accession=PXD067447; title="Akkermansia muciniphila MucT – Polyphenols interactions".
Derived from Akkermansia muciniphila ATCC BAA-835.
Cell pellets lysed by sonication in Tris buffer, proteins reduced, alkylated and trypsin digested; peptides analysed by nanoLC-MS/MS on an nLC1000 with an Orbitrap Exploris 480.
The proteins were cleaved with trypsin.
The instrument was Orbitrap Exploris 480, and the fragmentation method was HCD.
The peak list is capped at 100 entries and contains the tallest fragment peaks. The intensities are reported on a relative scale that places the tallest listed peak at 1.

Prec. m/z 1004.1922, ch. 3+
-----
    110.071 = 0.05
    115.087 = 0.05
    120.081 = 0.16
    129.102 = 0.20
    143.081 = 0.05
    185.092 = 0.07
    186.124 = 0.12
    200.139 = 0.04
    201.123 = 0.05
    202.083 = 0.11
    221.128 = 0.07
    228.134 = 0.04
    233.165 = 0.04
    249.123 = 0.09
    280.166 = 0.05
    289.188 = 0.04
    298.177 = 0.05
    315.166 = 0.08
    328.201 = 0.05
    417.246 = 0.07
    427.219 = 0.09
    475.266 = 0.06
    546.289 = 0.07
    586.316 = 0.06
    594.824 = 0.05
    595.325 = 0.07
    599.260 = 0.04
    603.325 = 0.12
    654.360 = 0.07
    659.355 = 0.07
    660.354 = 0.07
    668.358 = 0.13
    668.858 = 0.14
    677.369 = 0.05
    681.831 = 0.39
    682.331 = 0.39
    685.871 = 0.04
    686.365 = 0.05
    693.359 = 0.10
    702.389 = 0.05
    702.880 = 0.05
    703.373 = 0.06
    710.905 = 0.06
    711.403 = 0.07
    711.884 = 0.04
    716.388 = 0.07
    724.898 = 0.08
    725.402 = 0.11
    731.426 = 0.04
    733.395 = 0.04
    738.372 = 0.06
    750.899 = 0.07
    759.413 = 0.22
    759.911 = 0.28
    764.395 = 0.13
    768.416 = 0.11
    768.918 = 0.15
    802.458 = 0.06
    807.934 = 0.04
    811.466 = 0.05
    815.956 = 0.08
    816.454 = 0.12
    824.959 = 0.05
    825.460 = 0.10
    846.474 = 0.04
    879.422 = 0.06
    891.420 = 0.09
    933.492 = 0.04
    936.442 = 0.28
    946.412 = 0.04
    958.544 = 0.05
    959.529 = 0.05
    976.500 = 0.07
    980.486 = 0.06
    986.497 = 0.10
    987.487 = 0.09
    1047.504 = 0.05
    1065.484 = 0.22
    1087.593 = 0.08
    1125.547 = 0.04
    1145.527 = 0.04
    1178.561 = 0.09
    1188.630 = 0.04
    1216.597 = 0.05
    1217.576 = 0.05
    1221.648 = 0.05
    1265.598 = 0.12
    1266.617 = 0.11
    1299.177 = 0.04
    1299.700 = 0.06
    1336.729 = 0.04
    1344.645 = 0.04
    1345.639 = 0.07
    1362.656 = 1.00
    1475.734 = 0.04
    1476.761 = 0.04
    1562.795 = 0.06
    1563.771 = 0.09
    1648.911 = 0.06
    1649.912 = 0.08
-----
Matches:
1. AAGKFQKNLETFLSLPSLEGDAFEQAAK	confident
PTMs: none
Molecular formula: C136H212N34O43
Monoisotopic mass: 3009.5448 Da
Precursor mass error: +3.3 ppm
Organism: Akkermansia muciniphila
Precursor neutral mass: 3009.555 Da
Order not shown by the fragments: G3-K4, N8-L9, A26-K28
Marked peaks: 289.188 y3, 417.246 y4, 546.289 y5, 693.359 y6, 764.395 y7, 879.422 y8, 936.442 y9, 1065.484 y10, 1178.561 y11, 1265.598 y12, 1362.656 y13, 681.831 y13 2+, 1475.734 y14, 738.372 y14 2+, 143.081 b2, 328.201 b4, 475.266 b5, 603.325 b6, 731.426 b7, 958.544 b9, 1087.593 b10, 1188.630 b11, 594.824 b11 2+, 668.358 b12 2+, 724.898 b13 2+, 768.416 b14 2+, 1648.911 b15, 824.959 b15 2+, 129.102 y1-H2O, 200.139 y2-H2O, 201.123 y2-NH3, 1344.645 y13-H2O, 1345.639 y13-NH3, 586.316 b11-NH3 2+, 659.355 b12-H2O 2+, 716.388 b13-NH3 2+, 759.413 b14-H2O 2+, 759.911 b14-NH3 2+, 815.956 b15-H2O 2+, 816.454 b15-NH3 2+, 115.087 a2, 185.092 int PS, 186.124 int GK, 221.128 int TF-CO, 228.134 int NL, 249.123 int TF, 280.166 int SLP-H2O, 298.177 int SLP, 427.219 int PSLE, 120.081 F immonium, 595.325 b11 2+ isotope, 668.858 b12 2+ isotope, 682.331 y13 2+ isotope, 725.402 b13 2+ isotope, 768.918 b14 2+ isotope, 825.460 b15 2+ isotope, 1649.912 b15 isotope